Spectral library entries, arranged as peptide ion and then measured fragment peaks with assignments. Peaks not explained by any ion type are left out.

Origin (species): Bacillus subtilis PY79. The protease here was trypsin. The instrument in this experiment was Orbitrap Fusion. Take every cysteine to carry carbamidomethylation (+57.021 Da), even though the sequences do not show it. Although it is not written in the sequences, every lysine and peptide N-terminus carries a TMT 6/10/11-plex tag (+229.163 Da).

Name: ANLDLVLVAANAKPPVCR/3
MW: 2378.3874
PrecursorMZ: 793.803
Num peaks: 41
175.120 12 y1
185.166 4 int. LV-CO
213.161 5 int. LV
228.135 4 int. NL
230.171 65 intact tag
273.214 8 a1
301.209 13 b1
343.163 3 int. NLD
415.252 16 b2
454.214 3 int. PPVC
500.342 8 a3
514.247 3 y4-NH3
528.337 9 b3
531.273 6 y4
543.348 4 int. NAK
611.300 23 y5-NH3
614.385 5 int. ANAK
628.327 63 y5
643.365 100 b4
656.875 6 y10²⁺
728.454 6 a5
756.449 91 b5
827.524 7 a6
855.518 98 b6
940.606 4 a7
968.601 48 b7
985.585 14 y6
1056.624 17 y7
1067.670 18 b8
1138.707 8 b9
1153.640 3 y8-NH3
1170.666 24 y8
1241.705 33 y9
1295.715 5 y10-NH3
1312.740 39 y10
1411.813 26 y11
1524.895 23 y12
1623.962 5 y13
1724.091 6 a13
1752.086 12 b13
2379.405 52 p
How sure: 0.99

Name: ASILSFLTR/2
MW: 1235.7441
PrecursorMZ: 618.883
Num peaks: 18
120.081 16 imm(F)
175.120 13 y1
230.171 35 intact tag
259.141 7 y2-NH3
273.214 4 a1
301.209 6 b1
388.242 7 b2
473.331 3 a3
501.325 11 b3
614.410 11 b4
683.431 11 b5-H2O
701.442 22 b5
820.516 4 a6
830.501 8 b6-H2O
848.511 14 b6
936.555 11 y8
961.594 5 b7
1236.756 100 p
How sure: 0.90

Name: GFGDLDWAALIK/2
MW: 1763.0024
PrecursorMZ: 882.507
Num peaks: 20
120.081 7 imm(F)
159.092 8 imm(W)
230.170 50 intact tag
287.192 10 b1
376.277 43 y1
406.266 10 a2
434.262 10 b2
489.361 16 y2
602.446 14 y3
606.311 54 b4
673.483 16 y4
719.397 7 b5
744.521 11 y5
834.422 100 b6
930.602 23 y6
992.510 7 a7
1020.503 21 b7
1091.540 37 b8
1162.577 41 b9
1275.658 18 b10
How sure: 0.99